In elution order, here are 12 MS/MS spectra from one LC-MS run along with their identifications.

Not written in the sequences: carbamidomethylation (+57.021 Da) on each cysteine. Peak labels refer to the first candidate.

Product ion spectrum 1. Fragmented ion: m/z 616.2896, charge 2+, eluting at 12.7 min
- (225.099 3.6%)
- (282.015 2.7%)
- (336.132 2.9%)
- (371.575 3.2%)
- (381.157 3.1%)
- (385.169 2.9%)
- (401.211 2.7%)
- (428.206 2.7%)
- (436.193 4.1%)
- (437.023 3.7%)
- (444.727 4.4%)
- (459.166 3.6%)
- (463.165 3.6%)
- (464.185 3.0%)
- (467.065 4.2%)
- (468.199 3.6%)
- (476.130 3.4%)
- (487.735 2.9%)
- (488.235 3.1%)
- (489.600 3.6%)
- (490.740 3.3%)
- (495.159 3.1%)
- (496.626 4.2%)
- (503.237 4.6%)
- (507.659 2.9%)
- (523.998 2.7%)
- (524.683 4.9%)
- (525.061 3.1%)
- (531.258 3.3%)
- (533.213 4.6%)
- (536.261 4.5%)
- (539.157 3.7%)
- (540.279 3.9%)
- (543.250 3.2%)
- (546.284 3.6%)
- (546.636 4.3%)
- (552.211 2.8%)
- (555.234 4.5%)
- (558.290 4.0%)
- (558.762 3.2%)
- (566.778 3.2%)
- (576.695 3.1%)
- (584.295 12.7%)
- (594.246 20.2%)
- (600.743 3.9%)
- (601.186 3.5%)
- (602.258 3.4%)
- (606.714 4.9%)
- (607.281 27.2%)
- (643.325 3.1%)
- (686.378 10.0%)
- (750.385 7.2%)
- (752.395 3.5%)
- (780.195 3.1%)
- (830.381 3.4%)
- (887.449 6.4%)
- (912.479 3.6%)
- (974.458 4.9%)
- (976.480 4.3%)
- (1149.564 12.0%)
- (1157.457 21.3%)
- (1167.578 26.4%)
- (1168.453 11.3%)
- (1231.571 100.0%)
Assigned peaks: 750.385 (y6), 887.449 (y7), 974.458 (y8), 487.735 (y8^2), 686.378 (y6-CH4SO), 543.250 (y9-NH3^2), 464.185 (b4-H2O), 584.295 (prec-CH4SO^2), 607.281 (prec-H2O^2), 1231.571 (prec), 488.235 (y8^2 iso1)
Likeliest peptide: EQSHVM(ox)ETVR (0.90)
Calculated monoisotopic mass: 1230.5663 Da
Residues the ladder does not order: E1-Q2, V5-R10

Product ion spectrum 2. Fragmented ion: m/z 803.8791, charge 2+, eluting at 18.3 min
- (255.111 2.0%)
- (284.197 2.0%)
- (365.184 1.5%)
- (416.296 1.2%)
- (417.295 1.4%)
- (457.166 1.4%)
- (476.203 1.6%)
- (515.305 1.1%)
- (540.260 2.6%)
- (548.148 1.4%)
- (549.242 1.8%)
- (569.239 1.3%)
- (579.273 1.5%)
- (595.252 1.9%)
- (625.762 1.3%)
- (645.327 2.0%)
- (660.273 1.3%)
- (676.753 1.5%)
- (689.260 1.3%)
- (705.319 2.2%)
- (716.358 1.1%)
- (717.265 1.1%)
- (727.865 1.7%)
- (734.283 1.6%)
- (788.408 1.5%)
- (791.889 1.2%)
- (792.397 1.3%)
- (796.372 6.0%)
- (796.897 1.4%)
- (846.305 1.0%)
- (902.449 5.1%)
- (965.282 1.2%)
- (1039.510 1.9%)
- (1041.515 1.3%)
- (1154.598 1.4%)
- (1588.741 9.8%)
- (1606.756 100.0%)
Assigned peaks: 416.296 (y3), 788.408 (y6), 902.449 (y7), 1039.510 (y8), 645.327 (y10^2), 705.319 (b6), 1606.756 (prec)
Likeliest peptide: MGEHLHNCPDLKR (0.90)
Calculated monoisotopic mass: 1605.7504 Da
Residues the ladder does not order: M1-E3, H4-L5, C8-D10, L11-R13

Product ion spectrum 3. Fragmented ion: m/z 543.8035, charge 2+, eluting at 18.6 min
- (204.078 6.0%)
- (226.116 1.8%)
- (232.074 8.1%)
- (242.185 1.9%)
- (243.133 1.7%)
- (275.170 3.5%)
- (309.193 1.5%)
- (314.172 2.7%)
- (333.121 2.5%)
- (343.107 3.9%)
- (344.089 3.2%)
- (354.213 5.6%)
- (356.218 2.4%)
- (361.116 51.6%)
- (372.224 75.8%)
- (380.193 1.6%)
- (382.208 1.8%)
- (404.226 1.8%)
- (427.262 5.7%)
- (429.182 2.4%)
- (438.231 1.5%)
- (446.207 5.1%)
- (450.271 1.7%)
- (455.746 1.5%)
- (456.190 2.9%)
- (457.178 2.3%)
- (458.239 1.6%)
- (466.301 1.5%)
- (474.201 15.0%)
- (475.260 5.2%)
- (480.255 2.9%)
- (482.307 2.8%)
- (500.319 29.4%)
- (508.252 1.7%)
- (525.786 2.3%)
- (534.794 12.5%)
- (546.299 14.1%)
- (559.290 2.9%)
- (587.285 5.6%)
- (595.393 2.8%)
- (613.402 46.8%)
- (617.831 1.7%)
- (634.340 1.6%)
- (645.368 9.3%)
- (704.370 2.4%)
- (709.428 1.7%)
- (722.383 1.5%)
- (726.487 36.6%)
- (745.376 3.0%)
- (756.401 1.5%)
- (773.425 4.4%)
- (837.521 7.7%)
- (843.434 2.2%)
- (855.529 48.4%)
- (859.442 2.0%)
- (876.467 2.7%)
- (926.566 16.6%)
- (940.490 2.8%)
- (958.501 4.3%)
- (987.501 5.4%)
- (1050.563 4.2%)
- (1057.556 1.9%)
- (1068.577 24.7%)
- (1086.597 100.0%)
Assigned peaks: 275.170 (y3), 372.224 (y4), 500.319 (y5), 613.402 (y6), 726.487 (y7), 855.529 (y8), 926.566 (y9), 232.074 (b2), 361.116 (b3), 474.201 (b4), 587.285 (b5), 940.490 (b9), 354.213 (y4-H2O), 837.521 (y8-H2O), 343.107 (b3-H2O), 456.190 (b4-H2O), 204.078 (a2), 333.121 (a3), 446.207 (a4), 559.290 (a5), 534.794 (prec-H2O^2), 1086.597 (prec), 242.185 (LK internal), 243.133 (EI internal), 314.172 (AEI internal), 356.218 (EIL internal)
Likeliest peptide: CAEILKPGAK (0.99)
Calculated monoisotopic mass: 1085.5903 Da
Residues the ladder does not order: G8-A9

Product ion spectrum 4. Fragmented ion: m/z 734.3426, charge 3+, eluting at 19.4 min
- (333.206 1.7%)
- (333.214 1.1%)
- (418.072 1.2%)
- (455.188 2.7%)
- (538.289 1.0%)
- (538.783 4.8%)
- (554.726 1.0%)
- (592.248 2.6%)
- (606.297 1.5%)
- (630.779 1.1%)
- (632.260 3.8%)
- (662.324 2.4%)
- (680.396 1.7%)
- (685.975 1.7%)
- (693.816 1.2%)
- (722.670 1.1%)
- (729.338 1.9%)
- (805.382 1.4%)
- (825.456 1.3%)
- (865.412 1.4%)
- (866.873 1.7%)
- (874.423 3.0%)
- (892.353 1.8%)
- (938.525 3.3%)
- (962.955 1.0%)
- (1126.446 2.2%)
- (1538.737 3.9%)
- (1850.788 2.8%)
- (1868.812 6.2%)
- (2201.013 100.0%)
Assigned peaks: 333.214 (y3), 680.396 (y6), 538.289 (y11^2), 1538.737 (y16), 805.382 (y17^2), 455.188 (b4), 592.248 (b5), 892.353 (b9), 1126.446 (b11), 632.260 (b12^2), 1868.812 (b19), 865.412 (y18-NH3^2), 554.726 (b11-H2O^2), 1850.788 (b19-H2O), 2201.013 (prec)
Likeliest peptide: SETHHAGGDAYHGGSGPLHVSK (0.90)
Calculated monoisotopic mass: 2200.0046 Da
Residues the ladder does not order: S1-H4, G7-D9, A10-Y11, G13-G16, P17-H19, V20-K22

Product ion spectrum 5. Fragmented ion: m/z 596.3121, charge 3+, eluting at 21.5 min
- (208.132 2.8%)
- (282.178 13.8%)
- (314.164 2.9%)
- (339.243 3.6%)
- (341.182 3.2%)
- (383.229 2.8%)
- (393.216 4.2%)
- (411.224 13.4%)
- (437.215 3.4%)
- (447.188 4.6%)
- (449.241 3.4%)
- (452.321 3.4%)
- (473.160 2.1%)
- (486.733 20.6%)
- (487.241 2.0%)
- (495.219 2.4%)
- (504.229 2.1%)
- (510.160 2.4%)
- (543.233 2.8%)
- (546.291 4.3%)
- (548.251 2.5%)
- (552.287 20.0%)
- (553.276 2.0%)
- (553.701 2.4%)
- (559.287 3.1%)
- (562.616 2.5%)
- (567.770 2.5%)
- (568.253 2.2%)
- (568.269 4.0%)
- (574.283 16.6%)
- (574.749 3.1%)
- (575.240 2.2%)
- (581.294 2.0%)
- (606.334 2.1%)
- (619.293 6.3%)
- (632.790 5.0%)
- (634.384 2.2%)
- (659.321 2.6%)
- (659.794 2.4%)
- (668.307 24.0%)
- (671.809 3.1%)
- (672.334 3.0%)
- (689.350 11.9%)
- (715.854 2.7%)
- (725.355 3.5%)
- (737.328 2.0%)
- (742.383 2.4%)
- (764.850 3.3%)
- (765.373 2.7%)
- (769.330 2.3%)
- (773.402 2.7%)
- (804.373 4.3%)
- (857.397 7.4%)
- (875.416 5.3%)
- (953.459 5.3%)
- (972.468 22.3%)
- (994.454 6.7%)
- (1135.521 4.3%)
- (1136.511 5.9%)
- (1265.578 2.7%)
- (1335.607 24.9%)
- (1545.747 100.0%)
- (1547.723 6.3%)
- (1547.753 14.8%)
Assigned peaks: 552.287 (y5), 689.350 (y6), 804.373 (y7), 875.416 (y8), 972.468 (y9), 486.733 (y9^2), 1135.521 (y10), 568.269 (y10^2), 632.790 (y11^2), 1335.607 (y12), 668.307 (y12^2), 1545.747 (y14), 339.243 (b3), 452.321 (b4), 672.334 (y6-NH3), 857.397 (y8-H2O), 659.794 (y12-NH3^2), 715.854 (y13-H2O^2), 764.850 (y14-NH3^2), 634.384 (b6-H2O), 411.224 (PLAE internal), 447.188 (YPAD internal), 574.283 (PLAEY internal)
Likeliest peptide: LKPLAEYPADHPNHGK (0.99)
Calculated monoisotopic mass: 1785.9162 Da
Residues the ladder does not order: L1-K2, P12-K16

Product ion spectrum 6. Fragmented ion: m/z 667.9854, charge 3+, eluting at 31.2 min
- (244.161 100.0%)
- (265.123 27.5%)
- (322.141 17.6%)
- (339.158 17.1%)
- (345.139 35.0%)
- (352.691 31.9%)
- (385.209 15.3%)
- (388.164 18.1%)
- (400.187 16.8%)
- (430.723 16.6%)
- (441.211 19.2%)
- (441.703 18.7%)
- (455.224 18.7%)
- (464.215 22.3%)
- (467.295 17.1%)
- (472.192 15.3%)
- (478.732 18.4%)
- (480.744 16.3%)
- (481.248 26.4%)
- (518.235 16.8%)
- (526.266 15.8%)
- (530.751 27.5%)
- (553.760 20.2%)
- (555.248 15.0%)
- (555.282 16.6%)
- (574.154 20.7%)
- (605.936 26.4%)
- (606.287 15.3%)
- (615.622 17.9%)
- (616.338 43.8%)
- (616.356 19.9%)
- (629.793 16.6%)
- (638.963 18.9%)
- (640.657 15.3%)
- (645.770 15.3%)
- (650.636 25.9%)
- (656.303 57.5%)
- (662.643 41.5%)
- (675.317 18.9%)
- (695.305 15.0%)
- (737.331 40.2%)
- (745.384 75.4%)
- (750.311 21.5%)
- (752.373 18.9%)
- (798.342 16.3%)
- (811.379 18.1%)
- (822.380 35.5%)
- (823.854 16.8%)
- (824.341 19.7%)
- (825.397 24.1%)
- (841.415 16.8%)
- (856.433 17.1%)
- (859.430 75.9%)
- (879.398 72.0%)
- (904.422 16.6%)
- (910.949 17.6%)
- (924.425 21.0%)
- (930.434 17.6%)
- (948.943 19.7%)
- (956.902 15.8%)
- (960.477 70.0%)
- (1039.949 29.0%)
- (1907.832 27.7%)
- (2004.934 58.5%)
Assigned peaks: 244.161 (y2), 616.356 (y5), 745.384 (y6), 859.430 (y7), 960.477 (y8), 480.744 (y8^2), 930.434 (y15^2), 675.317 (b6), 822.380 (b7), 879.398 (b8), 467.295 (y4-H2O), 841.415 (y7-H2O), 553.760 (y9-NH3^2), 265.123 (b5-H2O^2), 750.311 (b13-H2O^2), 322.141 (GYT internal), 345.139 (TNE internal)
Likeliest peptide: AAM(ox)KEQFGYTNEMQIPK (0.99)
Calculated monoisotopic mass: 2000.9336 Da
Residues the ladder does not order: M3-Q6, M13-I15, P16-K17

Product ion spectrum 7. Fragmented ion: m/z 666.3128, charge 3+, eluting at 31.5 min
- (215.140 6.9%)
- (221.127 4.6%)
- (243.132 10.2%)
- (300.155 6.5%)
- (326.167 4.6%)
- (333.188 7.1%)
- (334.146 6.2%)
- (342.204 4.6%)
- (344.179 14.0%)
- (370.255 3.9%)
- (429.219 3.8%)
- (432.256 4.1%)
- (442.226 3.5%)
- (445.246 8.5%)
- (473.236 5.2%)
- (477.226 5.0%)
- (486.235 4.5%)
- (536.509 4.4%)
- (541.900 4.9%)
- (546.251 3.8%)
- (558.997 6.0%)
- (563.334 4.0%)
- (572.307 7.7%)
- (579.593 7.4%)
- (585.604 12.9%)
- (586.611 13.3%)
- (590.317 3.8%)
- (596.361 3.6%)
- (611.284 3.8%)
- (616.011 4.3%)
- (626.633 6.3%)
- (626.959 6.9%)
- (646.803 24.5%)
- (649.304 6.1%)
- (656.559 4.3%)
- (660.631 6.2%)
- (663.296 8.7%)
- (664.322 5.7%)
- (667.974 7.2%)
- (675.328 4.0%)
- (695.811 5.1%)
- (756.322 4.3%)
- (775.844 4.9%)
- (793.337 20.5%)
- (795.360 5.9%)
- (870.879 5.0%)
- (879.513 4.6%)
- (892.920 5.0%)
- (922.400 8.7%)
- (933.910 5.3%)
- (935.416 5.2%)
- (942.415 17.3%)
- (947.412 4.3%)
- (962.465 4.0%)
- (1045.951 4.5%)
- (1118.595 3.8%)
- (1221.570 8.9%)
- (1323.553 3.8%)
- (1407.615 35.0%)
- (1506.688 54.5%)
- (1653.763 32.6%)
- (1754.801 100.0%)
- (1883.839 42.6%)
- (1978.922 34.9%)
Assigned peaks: 333.188 (y3), 432.256 (y4), 793.337 (y7), 922.400 (y8), 1221.570 (y11), 611.284 (y11^2), 646.803 (y12^2), 1407.615 (y13), 1506.688 (y14), 1653.763 (y15), 1754.801 (y16), 585.604 (y16^3), 1883.839 (y17), 942.415 (y17^2), 243.132 (b2), 344.179 (b3), 590.317 (b5), 695.811 (y13-NH3^2), 933.910 (y17-NH3^2), 326.167 (b3-H2O), 473.236 (b4-H2O), 572.307 (b5-H2O), 215.140 (a2), 660.631 (prec-NH3^3)
Likeliest peptide: LETFVDANGKEMDDVASR (0.99)
Calculated monoisotopic mass: 1995.9208 Da
Residues the ladder does not order: N8-K10, M12-D14, A16-R18

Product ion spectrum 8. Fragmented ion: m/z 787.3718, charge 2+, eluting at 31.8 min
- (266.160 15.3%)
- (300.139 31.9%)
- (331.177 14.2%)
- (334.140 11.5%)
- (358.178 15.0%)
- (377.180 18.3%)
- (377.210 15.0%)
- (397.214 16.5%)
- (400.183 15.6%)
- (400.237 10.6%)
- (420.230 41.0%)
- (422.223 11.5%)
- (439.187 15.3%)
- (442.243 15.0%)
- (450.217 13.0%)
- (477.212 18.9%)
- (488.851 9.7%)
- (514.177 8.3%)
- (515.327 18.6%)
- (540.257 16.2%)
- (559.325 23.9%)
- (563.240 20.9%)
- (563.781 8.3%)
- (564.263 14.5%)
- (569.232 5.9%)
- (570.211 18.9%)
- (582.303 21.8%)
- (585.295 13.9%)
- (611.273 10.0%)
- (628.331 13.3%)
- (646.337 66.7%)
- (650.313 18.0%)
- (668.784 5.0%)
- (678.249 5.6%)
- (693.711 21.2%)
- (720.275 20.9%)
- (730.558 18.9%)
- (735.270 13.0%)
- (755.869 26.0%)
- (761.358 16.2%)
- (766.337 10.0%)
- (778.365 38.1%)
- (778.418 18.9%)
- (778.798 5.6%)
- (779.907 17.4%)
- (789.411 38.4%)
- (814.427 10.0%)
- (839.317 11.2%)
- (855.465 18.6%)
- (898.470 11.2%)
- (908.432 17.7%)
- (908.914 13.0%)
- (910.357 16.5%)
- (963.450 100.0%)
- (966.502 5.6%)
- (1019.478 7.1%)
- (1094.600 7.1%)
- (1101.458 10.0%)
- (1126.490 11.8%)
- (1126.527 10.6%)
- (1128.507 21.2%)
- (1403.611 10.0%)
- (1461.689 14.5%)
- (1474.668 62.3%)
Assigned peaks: 442.243 (y4), 646.337 (y6), 761.358 (y7), 963.450 (y9), 1126.527 (y10), 1403.611 (y13), 1474.668 (y14), 611.273 (b6), 266.160 (y2-H2O), 628.331 (y6-H2O), 778.365 (prec-H2O^2)
Likeliest peptide: VAGGYYTTDGFSAHK (0.99)
Calculated monoisotopic mass: 1572.7209 Da
Residues the ladder does not order: G3-Y5, G10-F11, S12-K15

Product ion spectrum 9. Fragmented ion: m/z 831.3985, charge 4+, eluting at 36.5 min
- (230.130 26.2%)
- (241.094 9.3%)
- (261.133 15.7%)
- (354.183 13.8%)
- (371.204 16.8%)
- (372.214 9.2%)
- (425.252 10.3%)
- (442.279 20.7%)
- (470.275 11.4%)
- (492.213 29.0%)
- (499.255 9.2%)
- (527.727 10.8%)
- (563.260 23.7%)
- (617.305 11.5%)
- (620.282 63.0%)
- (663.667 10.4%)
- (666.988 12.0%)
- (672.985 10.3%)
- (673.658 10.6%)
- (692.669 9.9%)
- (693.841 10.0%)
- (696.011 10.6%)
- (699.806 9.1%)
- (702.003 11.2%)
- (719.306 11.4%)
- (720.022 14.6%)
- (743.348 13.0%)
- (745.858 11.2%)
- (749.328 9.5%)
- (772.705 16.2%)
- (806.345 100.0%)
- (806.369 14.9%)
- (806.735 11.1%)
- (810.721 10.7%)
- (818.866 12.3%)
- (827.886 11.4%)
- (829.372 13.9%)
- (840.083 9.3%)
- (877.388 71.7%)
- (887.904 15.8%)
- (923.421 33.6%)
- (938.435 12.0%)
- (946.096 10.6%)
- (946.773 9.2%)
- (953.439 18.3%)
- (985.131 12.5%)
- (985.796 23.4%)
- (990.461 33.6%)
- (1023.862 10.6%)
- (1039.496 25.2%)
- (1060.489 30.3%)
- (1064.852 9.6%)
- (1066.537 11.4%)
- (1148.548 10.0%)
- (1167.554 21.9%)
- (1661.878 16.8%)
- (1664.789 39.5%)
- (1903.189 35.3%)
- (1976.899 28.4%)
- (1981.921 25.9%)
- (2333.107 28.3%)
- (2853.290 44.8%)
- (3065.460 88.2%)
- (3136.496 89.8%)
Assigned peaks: 563.260 (y5), 620.282 (y6), 749.328 (y7), 806.345 (y8), 877.388 (y9), 990.461 (y10), 1148.548 (y12), 2853.290 (y30), 3065.460 (y32), 3136.496 (y33), 371.204 (b3), 470.275 (b4), 672.985 (b20^3), 702.003 (b21^3), 2333.107 (b24), 230.130 (a2), 442.279 (a4)
Likeliest peptide: WALVTSDGFHGAHAATGHSISASAIAGEGAGMER (0.90)
Calculated monoisotopic mass: 3321.5585 Da
Residues the ladder does not order: T5-I20, S23-A24, A30-R34

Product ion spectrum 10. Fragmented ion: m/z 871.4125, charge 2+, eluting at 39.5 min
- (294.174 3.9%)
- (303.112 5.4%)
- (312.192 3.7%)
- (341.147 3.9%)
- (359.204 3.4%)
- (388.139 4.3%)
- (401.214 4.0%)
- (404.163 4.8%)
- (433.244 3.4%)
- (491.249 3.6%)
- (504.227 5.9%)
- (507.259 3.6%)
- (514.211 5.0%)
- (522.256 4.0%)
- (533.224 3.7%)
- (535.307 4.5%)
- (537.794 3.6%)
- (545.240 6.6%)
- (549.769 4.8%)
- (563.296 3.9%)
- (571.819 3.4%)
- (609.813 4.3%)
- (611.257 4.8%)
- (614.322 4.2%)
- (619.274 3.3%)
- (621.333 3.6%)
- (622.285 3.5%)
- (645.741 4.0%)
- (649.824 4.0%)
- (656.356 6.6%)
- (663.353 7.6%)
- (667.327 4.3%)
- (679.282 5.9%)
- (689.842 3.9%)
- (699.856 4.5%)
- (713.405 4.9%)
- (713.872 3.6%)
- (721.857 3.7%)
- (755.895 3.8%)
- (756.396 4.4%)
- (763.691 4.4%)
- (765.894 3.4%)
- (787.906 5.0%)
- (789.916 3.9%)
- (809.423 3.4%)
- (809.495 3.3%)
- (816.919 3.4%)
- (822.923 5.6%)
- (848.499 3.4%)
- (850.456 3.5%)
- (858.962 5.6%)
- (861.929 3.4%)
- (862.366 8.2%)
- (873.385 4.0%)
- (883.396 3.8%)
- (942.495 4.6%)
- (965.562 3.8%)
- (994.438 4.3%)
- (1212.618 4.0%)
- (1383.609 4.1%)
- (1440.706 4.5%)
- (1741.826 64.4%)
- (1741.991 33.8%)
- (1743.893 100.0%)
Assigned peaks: 359.204 (y3), 621.333 (y5), 755.895 (y14^2), 303.112 (b3), 404.163 (b4), 679.282 (b7), 1383.609 (b13), 514.211 (b6-H2O), 1741.826 (prec), 756.396 (y14^2 iso1)
Likeliest peptide: CAATGAFDDLVYVSPR (0.90)
Calculated monoisotopic mass: 1740.8141 Da
Residues the ladder does not order: C1-A2, G5-F7, D8-V11, Y12-V13, S14-R16

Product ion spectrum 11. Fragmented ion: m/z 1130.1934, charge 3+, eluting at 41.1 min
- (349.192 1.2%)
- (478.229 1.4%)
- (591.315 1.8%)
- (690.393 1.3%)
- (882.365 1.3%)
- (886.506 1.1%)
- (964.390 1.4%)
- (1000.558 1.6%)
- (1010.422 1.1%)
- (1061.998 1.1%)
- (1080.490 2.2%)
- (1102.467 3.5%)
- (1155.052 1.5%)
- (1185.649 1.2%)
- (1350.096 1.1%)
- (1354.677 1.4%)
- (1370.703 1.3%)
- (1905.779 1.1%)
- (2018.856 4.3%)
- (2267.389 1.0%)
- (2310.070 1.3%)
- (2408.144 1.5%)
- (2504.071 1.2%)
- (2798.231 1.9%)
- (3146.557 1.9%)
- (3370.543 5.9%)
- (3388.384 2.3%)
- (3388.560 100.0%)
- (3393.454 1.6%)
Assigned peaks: 349.192 (y3), 478.229 (y4), 591.315 (y5), 690.393 (y6), 886.506 (y8), 1000.558 (y9), 1185.649 (y11), 1370.703 (y13), 1061.998 (y19^2), 1155.052 (y20^2), 2408.144 (y21), 882.365 (b8), 1080.490 (b10), 1905.779 (b16), 2018.856 (b17), 1102.467 (b19^2), 1350.096 (b24^2), 2798.231 (b25), 964.390 (b9-NH3), 3388.560 (prec)
Likeliest peptide: QDGSEHEVVVWCSNDYLGQGQNPVVLEAMK (0.90)
Calculated monoisotopic mass: 3387.5500 Da
Residues the ladder does not order: Q1-V8, C12-Y16, G18-Q19, G20-Q21, P23-V24, A28-K30

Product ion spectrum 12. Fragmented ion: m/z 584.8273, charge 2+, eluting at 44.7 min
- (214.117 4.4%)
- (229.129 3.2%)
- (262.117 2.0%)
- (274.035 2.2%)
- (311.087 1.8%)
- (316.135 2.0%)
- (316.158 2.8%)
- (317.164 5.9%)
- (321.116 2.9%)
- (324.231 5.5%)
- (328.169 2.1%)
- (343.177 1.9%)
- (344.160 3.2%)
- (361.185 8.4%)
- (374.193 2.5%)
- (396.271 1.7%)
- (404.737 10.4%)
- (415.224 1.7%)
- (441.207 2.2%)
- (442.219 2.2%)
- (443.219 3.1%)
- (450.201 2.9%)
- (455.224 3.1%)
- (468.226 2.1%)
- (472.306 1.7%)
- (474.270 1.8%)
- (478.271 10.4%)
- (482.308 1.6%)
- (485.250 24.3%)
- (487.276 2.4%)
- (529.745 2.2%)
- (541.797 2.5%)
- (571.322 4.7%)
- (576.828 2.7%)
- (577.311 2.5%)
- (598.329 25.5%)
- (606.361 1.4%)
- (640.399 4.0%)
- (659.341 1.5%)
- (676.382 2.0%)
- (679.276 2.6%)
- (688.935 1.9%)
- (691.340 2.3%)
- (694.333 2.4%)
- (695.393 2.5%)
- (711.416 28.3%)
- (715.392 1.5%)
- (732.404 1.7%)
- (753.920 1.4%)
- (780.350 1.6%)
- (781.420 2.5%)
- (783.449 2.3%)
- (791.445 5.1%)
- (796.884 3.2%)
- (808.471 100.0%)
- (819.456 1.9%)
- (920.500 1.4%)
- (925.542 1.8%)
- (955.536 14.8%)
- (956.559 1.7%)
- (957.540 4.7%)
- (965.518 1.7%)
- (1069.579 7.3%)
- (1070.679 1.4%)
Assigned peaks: 485.250 (y3), 598.329 (y4), 711.416 (y5), 808.471 (y6), 404.737 (y6^2), 955.536 (y7), 478.271 (y7^2), 1069.579 (y8), 214.117 (b2), 361.185 (b3), 571.322 (b5), 468.226 (y3-NH3), 791.445 (y6-NH3), 343.177 (b3-H2O), 344.160 (b3-NH3), 441.207 (b4-NH3), 262.117 (NF internal)
Likeliest peptide: VNFPLIFYR (0.99)
Calculated monoisotopic mass: 1167.6441 Da
Residues the ladder does not order: F7-R9

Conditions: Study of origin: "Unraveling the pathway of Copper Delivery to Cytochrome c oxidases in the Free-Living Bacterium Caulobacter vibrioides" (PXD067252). Organism of origin: Caulobacter vibrioides NA1000. Sample conditions: strain: NA1000; material: whole cells. The peptides result from digestion with trypsin. Acquisition instrument: timsTOF Pro.